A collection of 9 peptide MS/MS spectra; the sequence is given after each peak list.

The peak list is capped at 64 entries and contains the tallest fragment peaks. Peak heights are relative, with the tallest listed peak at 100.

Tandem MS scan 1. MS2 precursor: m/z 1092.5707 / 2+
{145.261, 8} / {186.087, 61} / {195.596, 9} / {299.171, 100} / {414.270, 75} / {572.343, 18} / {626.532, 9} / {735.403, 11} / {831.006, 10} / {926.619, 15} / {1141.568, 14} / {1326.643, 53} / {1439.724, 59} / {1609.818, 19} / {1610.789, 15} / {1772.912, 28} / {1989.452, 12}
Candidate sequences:
- ANLLYGIIDASNGFYSAPVAK (prob. 0.90)
Share of listed intensity explained: 77%; Cleavages seen: 8 of 20; Observed mass: 2183.127 Da
Peaks accounted for: 299.171 b3; 414.270 y4; 186.087 b2; 1439.724 y14; 1326.643 y13; 1609.818 y16; 572.343 y6; 735.403 y7

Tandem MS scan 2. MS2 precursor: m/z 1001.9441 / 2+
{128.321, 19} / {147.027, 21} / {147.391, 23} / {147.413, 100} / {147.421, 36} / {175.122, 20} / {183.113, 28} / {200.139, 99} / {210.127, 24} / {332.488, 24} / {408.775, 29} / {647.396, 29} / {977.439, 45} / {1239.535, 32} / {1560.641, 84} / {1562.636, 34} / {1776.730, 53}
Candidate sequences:
- QVSQSSFFDNAMEDELR (prob. 0.90)
Share of listed intensity explained: 44%; Cleavages seen: 4 of 16; Observed mass: 2001.874 Da
Peaks accounted for: 200.139 a2; 1560.641 y13; 977.439 y8; 1239.535 y10; 210.127 b2-H2O; 175.122 y1

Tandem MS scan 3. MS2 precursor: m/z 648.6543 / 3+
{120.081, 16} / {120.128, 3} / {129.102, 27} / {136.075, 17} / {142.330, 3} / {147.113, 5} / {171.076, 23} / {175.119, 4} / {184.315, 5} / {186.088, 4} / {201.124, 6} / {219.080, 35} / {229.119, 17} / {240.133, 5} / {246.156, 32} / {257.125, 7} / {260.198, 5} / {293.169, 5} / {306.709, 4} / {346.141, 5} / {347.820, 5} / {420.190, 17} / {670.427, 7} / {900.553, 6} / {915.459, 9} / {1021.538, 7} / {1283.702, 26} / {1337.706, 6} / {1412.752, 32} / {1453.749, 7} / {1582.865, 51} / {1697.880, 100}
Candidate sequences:
- DMDGLEIRVPETINDAR (prob. 0.90)
Share of listed intensity explained: 58%; Cleavages seen: 7 of 16; Observed mass: 1942.941 Da
Peaks accounted for: 1697.880 y15; 1582.865 y14; 219.080 a2; 1412.752 y12; 246.156 y2; 1283.702 y11; 915.459 y8; 175.119 y1

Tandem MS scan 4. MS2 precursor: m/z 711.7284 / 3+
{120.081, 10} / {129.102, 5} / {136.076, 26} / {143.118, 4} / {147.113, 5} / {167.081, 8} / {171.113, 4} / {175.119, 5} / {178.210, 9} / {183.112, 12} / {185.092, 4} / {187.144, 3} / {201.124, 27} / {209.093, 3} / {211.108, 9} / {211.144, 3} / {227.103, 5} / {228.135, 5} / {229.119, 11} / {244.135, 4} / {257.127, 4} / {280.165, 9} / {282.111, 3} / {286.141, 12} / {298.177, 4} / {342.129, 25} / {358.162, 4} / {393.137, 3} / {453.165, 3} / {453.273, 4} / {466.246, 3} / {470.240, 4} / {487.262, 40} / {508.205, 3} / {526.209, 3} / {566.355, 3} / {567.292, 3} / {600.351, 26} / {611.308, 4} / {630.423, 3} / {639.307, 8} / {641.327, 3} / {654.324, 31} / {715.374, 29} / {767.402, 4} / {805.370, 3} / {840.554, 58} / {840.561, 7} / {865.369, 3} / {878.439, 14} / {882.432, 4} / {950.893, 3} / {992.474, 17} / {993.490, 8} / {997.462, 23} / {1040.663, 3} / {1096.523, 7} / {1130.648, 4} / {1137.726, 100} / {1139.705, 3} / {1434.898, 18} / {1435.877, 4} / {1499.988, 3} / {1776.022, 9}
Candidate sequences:
- EVEPEDPSLPSLPLLEIKK (prob. 0.90)
Share of listed intensity explained: 43%; Cleavages seen: 7 of 18; Observed mass: 2132.163 Da
Peaks accounted for: 1137.726 y10; 840.554 y7; 201.124 a2; 342.129 PED internal; 1434.898 y13; 229.119 b2; 1776.022 y16; 211.108 b2-H2O; 280.165 PSL-H2O internal; 129.102 y1-H2O; 147.113 y1; 298.177 PSL internal; 358.162 b3; 453.273 PLLE internal; 566.355 PLLEI internal; 630.423 y5

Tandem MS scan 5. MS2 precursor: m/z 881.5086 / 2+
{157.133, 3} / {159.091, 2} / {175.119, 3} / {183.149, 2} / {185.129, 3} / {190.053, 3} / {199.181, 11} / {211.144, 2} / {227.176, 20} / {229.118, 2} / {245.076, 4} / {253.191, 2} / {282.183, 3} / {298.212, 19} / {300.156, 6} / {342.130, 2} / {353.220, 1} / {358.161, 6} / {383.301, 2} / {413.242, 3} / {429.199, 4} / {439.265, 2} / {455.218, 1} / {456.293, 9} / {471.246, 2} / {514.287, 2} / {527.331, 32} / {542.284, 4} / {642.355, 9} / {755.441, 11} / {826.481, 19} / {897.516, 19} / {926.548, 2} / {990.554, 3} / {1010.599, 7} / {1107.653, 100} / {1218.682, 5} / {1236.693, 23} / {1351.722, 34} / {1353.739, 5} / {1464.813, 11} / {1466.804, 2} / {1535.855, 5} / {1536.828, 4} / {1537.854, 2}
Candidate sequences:
- LLALDEPLAALDAPLAR (prob. 0.99)
Share of listed intensity explained: 92%; Cleavages seen: 13 of 16; Observed mass: 1761.003 Da
Peaks accounted for: 1107.653 y11; 1351.722 y13; 527.331 y5; 1236.693 y12; 227.176 b2; 826.481 y8; 298.212 b3; 897.516 y9; 755.441 y7; 199.181 a2; 1464.813 y14; 456.293 y4; 642.355 y6; 1010.599 y10; 300.156 ALD internal; 358.161 LDE internal; 1535.855 y15; 1218.682 y12-H2O; 429.199 ALDE internal; 245.076 DE internal; 185.129 LA internal; 413.242 LALD internal; 157.133 LA-CO internal; 175.119 y1; 282.183 PLA internal; 211.144 PL internal; 229.118 LD internal; 183.149 PL-CO internal; 439.265 y4-NH3; 342.130 DEP internal; 353.220 PLAA internal

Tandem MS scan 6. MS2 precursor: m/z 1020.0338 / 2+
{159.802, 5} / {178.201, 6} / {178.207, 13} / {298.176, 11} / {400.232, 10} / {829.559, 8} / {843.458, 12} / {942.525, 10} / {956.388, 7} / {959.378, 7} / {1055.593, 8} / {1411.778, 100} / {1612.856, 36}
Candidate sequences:
- SPLEGGSPSTALVLQAMPQR (prob. 0.90)
Share of listed intensity explained: 80%; Cleavages seen: 7 of 19; Observed mass: 2038.053 Da
Peaks accounted for: 1411.778 y13; 1612.856 y16; 843.458 y7; 298.176 b3; 942.525 y8; 400.232 y3; 1055.593 y9

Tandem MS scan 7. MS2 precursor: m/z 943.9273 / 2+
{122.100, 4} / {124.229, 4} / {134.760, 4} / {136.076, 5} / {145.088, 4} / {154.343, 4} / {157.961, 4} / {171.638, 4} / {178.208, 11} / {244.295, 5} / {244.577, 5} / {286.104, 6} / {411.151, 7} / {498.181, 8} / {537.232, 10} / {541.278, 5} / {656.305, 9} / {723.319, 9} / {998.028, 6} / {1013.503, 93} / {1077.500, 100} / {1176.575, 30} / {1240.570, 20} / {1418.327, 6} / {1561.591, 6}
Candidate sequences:
- ETSESLYPSGLWDQM[+15.9949]K (prob. 0.90)
Share of listed intensity explained: 76%; Cleavages seen: 4 of 15; Observed mass: 1885.840 Da
Peaks accounted for: 1077.500 y9; 1013.503 y9-CH4SO; 1176.575 y10-CH4SO; 1240.570 y10; 537.232 y4; 723.319 y5; 656.305 PSGLWD internal; 541.278 PSGLW internal; 136.076 imm Y

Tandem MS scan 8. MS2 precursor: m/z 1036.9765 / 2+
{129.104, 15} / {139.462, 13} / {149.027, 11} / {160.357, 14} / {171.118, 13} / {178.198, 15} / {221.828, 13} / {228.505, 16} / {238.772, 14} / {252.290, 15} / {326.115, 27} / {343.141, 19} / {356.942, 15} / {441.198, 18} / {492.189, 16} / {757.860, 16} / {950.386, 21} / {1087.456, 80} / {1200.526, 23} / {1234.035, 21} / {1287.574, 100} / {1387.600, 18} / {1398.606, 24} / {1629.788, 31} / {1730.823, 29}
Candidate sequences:
- NPMTTLQSIHEDEDESVK (prob. 0.90)
Share of listed intensity explained: 62%; Cleavages seen: 6 of 17; Observed mass: 2071.938 Da
Peaks accounted for: 1287.574 y11; 1087.456 y9; 1629.788 y14; 1730.823 y15; 326.115 b3-NH3; 1398.606 y12-NH3; 1200.526 y10; 950.386 y8; 343.141 b3; 129.104 y1-H2O

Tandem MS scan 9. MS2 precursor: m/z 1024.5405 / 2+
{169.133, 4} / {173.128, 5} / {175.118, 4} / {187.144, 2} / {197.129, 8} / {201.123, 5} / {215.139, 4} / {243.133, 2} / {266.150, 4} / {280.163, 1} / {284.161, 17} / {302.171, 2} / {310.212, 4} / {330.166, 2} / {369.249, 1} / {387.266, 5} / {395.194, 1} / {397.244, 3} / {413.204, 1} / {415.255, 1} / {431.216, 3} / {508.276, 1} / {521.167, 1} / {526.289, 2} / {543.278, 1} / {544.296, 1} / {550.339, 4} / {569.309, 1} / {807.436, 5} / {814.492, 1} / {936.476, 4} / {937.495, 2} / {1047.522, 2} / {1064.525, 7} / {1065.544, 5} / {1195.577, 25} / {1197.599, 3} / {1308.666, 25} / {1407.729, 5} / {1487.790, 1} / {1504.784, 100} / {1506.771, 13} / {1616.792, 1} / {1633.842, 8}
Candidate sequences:
- LTSLEPVLMQEQEYLVR (prob. 0.99)
Share of listed intensity explained: 86%; Cleavages seen: 13 of 16; Observed mass: 2047.066 Da
Peaks accounted for: 1504.784 y12; 1308.666 y10; 1195.577 y9; 284.161 b3-H2O; 197.129 b2-H2O; 1633.842 y13; 1064.525 y8; 1407.729 y11; 201.123 SL internal; 807.436 y6; 173.128 SL-CO internal; 387.266 y3; 936.476 y7; 550.339 y4; 310.212 PVL internal; 175.118 y1; 215.139 b2; 397.244 b4-H2O; 431.216 TSLE internal; 302.171 b3; 243.133 LE internal; 330.166 SLE internal; 1047.522 y8-NH3; 526.289 b5-H2O; 187.144 a2; 544.296 b5; 569.309 PVLMQ internal; 1616.792 y13-NH3; 415.255 b4

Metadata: Species listed for the study: Spodoptera frugiperda and Trichoplusia ni. The peptides come from proteins digested with trypsin. Processing: isotope clusters collapsed and converted to charge 1; other peaks left as measured.